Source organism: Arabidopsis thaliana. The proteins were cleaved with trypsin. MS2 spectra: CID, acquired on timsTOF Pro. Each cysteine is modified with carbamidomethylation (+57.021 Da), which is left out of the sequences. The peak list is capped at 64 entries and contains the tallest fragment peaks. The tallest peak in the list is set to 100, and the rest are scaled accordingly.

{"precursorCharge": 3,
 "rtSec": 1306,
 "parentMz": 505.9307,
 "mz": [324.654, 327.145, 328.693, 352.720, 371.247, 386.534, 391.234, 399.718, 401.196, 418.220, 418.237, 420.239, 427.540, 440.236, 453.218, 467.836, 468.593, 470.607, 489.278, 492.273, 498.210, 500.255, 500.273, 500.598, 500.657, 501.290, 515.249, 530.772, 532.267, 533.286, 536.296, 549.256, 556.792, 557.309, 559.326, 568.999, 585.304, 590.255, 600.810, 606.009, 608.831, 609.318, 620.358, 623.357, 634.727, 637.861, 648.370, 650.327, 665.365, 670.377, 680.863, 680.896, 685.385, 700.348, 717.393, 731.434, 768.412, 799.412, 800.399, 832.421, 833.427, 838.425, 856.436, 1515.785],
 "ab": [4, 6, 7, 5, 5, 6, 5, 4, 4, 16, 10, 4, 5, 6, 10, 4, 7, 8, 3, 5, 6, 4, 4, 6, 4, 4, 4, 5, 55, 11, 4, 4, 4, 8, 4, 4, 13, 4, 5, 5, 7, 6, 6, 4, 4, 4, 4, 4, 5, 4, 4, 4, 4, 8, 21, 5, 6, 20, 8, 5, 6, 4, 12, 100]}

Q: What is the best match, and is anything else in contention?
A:
1) DAIREVDGKNGWR: 99%

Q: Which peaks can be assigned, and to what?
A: y3 = 418.220; y4 = 532.267; y6 = 717.393; y7 = 832.421; y9++ = 530.772; y10++ = 608.831; y11++ = 665.365; b5 = 585.304; b7 = 799.412; b8 = 856.436; y3-NH3 = 401.196; y4-NH3 = 515.249; y6-NH3 = 700.348; b8-H2O = 838.425; a5 = 557.309; parent-NH3+++ = 500.255; parent = 1515.785

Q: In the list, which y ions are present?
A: y3, y4, y6, y7, y9, y10 and y11.

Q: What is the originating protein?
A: Serine/arginine-rich splicing factor RSZ22A (RSZ22A, Q9SJA6), residues 53 to 65; it is shared, with other genes numbering 3.

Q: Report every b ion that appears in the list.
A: b5, b7 and b8.

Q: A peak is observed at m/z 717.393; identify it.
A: Peak at m/z 717.393, assigned y6: the last 6 residues (GKNGWR), charge 1+.